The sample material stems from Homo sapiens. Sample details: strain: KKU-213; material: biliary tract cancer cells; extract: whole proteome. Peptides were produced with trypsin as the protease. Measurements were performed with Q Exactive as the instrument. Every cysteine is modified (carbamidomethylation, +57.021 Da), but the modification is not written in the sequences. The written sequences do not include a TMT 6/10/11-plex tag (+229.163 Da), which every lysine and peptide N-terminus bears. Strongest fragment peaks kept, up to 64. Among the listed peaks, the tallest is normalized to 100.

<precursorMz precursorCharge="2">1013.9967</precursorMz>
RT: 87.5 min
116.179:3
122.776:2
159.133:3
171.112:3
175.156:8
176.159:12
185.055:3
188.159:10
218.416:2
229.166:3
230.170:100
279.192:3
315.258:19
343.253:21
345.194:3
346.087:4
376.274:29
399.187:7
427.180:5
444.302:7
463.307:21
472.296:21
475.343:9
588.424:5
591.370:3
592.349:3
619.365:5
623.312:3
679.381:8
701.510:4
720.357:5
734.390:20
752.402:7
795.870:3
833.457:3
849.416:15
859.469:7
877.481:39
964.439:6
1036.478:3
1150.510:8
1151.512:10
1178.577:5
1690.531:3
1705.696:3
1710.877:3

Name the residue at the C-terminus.
The residue is lysine (K).

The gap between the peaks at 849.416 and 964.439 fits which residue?
The residue matching the gap of 115.023 is aspartate (D), residue mass 115.027.

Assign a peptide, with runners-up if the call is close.
IEFDN[Deamidated]DADPTSESK
Conf.: 99%

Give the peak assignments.
intact tag at 230.170 | y(6) at 877.481 | y(1) at 376.274 | b(2) at 472.296 | y(2) at 463.307 | b(1) at 343.253 | b(4) at 734.390 | a(1) at 315.258 | b(5) at 849.416 | b(8) M+1 at 1151.512 | y(4) at 679.381 | b(8) at 1150.510 | a(2) at 444.302 | y(6)-H2O at 859.469 | b(6) at 964.439 | b(3) at 619.365 | y(9) at 1178.577 | internal DN[Deamidated]D at 346.087 | a(3) at 591.370 | y(3) at 592.349

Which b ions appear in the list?
b1, b2, b3, b4, b5, b6 and b8.

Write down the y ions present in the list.
y1, y2, y3, y4, y6 and y9.

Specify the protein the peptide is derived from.
Integrin alpha-6 (ITGA6, P23229), residues 97 to 110.

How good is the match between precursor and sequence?
With a calculated m/z of 1013.9965, the error comes to +0.2 ppm.